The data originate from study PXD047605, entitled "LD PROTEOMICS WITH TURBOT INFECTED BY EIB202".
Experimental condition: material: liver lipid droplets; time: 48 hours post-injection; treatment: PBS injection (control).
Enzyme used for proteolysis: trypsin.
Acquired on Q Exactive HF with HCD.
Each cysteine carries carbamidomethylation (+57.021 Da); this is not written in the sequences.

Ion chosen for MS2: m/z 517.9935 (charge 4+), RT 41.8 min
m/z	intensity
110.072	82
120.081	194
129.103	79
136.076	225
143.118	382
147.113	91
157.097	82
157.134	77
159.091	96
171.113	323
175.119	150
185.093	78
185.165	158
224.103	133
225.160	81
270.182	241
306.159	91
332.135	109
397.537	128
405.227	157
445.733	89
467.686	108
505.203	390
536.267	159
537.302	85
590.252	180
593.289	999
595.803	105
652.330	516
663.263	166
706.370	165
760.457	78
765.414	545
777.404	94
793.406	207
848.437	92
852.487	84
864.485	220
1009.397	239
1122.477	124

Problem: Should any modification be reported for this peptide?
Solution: No, none to report.

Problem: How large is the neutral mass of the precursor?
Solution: Applying (m/z − 1.00728) × 4 yields 2067.945 Da.

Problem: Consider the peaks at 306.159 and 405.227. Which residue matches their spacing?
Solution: Gap of 99.068 observed, consistent with residue mass 99.068 for valine (V).

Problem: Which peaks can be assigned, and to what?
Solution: y1 = 175.119, y2 = 306.159, y3 = 405.227, y4 = 536.267, y5 = 593.289, y6 = 706.370, y7 = 793.406, y8++ = 445.733, b5 = 663.263, b5++ = 332.135, b9 = 1009.397, b9++ = 505.203, b10 = 1122.477, b11++ = 590.252, b8-H2O++ = 467.686, internal GL-CO = 143.118, internal PS-CO = 157.097, internal GL = 171.113, internal PS = 185.093, immonium H = 110.072

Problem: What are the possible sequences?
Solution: HHQMEMTGGLGPSIGMVMR
Confidence in the match: 99%

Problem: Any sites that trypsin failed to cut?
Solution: No missed sites.

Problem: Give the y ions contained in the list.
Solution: y1, y2, y3, y4, y5, y6, y7 and y8.

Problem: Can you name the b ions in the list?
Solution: b5, b9, b10 and b11.